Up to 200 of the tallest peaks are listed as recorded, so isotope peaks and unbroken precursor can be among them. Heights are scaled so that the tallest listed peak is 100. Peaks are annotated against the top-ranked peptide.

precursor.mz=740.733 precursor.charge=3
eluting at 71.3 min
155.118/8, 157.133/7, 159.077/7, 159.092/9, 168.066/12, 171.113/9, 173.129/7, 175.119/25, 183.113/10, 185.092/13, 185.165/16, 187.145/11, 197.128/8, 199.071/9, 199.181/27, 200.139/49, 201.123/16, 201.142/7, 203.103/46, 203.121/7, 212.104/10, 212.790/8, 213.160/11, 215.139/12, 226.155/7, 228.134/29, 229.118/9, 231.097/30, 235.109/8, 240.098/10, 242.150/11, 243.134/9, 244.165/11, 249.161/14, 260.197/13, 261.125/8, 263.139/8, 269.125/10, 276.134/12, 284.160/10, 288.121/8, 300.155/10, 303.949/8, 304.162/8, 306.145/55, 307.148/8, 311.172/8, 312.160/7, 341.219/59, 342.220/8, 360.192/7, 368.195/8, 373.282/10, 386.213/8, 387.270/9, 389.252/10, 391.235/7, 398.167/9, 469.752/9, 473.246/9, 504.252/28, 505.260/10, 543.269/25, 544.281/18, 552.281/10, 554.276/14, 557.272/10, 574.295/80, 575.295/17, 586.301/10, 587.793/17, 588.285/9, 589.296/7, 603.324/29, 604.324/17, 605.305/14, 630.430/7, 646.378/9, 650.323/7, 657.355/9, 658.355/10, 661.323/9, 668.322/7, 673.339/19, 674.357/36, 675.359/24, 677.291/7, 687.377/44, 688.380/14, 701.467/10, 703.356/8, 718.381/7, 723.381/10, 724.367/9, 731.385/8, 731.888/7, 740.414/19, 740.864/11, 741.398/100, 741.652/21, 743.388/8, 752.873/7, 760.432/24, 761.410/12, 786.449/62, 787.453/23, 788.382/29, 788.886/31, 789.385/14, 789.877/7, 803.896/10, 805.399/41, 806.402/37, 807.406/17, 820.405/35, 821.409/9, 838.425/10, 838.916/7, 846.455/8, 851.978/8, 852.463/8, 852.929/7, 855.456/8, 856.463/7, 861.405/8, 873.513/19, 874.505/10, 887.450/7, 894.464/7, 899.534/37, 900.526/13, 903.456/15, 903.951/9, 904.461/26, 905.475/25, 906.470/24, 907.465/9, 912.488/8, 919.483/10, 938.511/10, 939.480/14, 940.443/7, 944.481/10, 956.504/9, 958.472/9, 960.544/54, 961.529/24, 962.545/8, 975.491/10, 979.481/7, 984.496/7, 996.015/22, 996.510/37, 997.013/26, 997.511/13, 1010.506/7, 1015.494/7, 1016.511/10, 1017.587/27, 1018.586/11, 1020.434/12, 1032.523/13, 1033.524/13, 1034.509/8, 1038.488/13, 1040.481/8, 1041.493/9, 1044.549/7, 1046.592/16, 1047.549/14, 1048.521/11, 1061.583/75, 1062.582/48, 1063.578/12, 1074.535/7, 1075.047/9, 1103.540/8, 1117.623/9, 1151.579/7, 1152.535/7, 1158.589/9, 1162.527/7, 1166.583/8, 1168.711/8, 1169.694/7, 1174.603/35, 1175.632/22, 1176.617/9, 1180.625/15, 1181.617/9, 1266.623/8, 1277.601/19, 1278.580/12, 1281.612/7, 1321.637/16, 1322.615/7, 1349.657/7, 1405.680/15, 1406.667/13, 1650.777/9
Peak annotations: 175.119 (y1) | 574.295 (y5) | 687.377 (y6) | 786.449 (y7) | 899.534 (y8) | 1046.592 (y9) | 1117.623 (y10) | 904.461 (y16++) | 855.456 (b8) | 956.504 (b9) | 1103.540 (b10) | 552.281 (b10++) | 587.793 (b11++) | 1321.637 (b12) | 661.323 (b12++) | 557.272 (y5-NH3) | 674.357 (y12-H2O++) | 838.425 (b8-NH3) | 938.511 (b9-H2O) | 939.480 (b9-NH3) | 469.752 (b9-H2O++) | 543.269 (b10-H2O++) | 575.295 (y5 isotope) | 688.380 (y6 isotope) | 787.453 (y7 isotope) | 856.463 (b8 isotope)
Assignment: KGQVDLVDTM(+15.99)AFLVIPNSTR
ID confidence: fairly high, 90%
Chemical formula: C97H162N26O31S; Calculated mass: 2219.1620 Da; Share of listed intensity explained: 18%; Residues whose order the peaks leave open: K1-V4, D5-D8, P16-T19
Probably co-isolated: TEGGATVTVKDDQVFSMNPPK (3+), giving 231.097 (b2) | 244.165 (y2) | 288.121 (b3) | 341.219 (y3) | 586.301 (y5) | 820.405 (y7) | 1405.680 (y12)

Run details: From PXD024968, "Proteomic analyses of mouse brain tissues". The sample was obtained from Mus musculus. Enzyme used for proteolysis: trypsin. The fragmentation method was HCD, and the measurements were made on Q Exactive HF.